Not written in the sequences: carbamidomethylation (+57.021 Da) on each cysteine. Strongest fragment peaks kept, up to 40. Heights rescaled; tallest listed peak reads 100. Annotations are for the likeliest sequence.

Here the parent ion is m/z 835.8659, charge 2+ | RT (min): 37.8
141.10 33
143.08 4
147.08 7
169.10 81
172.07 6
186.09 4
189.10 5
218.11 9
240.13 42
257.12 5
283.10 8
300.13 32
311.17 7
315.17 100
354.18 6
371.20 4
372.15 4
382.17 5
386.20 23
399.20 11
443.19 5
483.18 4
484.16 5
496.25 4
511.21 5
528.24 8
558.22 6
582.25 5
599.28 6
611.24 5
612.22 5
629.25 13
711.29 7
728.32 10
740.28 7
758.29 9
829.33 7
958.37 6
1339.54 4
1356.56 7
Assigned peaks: 147.08 y2 +AG, 218.11 y3 +A, 315.17 y4 +P, 386.20 y5 +A, 172.07 b2 +GN, 300.13 b3 +Q, 399.20 b4 +V, 528.24 b5 +E, 599.28 b6 +A, 728.32 b7 +E, 1356.56 b14, 283.10 b3-NH3, 382.17 b4-NH3, 511.21 b5-NH3, 582.25 b6-NH3, 711.29 b7-NH3, 1339.54 b14-NH3, 371.20 a4, 141.10 internal AP-CO, 143.08 internal AA, 169.10 internal AP, 186.09 internal GQ, 240.13 internal APA, 257.12 internal AGQ, 311.17 internal APAA, 354.18 internal GQAP, 372.15 internal DAGQ
Best candidate: GNQVEAEGEDAGQAPAAG
Assignment confidence: 99%
Lower-ranked matches: nothing close
Modified residues: none
Calculated monoisotopic mass: 1669.7180 Da
Precursor mass error: -0.4 ppm
Cleavages seen: 10 of 17

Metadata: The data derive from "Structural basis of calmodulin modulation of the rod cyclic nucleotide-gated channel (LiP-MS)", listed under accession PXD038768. Source species: Bos taurus. Sample conditions: material: rod outer segment membranes. Protein digestion was performed with trypsin. Mass spectrometer Orbitrap Exploris 480, fragmentation HCD.